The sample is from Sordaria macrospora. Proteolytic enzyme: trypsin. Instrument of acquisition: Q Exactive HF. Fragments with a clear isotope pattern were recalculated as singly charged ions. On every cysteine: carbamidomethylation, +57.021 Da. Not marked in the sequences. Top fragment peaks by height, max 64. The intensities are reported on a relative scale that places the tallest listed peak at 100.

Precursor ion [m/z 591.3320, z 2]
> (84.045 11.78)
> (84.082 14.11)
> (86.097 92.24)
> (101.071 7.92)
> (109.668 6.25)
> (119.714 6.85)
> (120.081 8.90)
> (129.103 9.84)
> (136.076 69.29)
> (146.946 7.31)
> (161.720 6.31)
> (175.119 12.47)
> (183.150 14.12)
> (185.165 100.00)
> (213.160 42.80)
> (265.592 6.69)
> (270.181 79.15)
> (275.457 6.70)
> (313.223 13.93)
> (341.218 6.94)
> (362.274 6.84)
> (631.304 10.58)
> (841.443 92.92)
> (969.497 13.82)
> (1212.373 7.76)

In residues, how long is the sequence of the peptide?
Residue count: 11.

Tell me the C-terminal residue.
R = arginine.

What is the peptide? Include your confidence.
VLGAPLPETER (secure)

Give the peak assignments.
mz,ion
185.17,a2
841.44,y7
86.10,immonium L/I
270.18,b3
213.16,b2
313.22,a4
969.50,y9
175.12,y1
84.05,immonium E-H2O
631.30,y5
341.22,b4